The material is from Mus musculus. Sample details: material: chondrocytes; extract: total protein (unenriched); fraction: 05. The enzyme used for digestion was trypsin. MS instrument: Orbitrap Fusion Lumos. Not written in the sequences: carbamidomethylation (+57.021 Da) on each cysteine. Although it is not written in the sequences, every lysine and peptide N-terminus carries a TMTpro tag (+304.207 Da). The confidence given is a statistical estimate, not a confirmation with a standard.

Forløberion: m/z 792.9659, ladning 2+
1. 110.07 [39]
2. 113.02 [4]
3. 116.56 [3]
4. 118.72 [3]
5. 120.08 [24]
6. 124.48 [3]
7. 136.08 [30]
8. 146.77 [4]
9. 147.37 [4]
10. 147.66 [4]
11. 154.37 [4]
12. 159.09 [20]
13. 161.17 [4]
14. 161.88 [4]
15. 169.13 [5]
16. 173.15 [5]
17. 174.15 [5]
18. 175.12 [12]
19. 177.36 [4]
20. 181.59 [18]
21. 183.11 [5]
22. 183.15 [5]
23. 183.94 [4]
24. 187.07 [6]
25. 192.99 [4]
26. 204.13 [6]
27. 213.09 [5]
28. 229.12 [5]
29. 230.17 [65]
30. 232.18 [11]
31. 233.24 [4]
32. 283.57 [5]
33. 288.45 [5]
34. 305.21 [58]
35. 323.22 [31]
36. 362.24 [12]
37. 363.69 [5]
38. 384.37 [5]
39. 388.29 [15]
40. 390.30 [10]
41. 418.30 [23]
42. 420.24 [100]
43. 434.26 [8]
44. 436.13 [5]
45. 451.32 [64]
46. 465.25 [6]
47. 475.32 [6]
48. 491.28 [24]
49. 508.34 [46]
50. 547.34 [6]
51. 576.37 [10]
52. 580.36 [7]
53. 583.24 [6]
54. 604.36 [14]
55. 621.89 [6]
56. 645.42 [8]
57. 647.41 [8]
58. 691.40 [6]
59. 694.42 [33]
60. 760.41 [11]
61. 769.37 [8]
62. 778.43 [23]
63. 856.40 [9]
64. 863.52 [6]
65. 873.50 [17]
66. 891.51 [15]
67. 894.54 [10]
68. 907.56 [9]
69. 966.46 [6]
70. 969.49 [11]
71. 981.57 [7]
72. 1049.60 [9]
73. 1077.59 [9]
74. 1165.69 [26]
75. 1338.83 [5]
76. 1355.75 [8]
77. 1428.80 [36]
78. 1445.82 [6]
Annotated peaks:
mz,ion
451.32,y1
508.34,y2
694.42,y3
894.54,y5
981.57,y6
1165.69,y8
420.24,b1
491.28,b2
604.36,b3
691.40,b4
778.43,b5
891.51,b6
1077.59,b7
760.41,b5-H2O
873.50,b6-H2O
576.37,a3
863.52,a6
1049.60,a7
159.09,imm W
305.21,intact tag
Peptide call: N[+0.9840]ALSSLWGK [very strong]
Modified residues: deamidation on N1
Molecular formula: C60[13C]14H119N13[15N]4O20
Monoisotopic mass: 1583.9168 Da
Precursor mass error: +0.3 ppm
Bond coverage: 8 of 8
From protein: Eukaryotic translation initiation factor 3 subunit E (Eif3e, P60229)
Location: 164-172
Neutral mass: 1583.917 Da
Order not shown by the fragments: none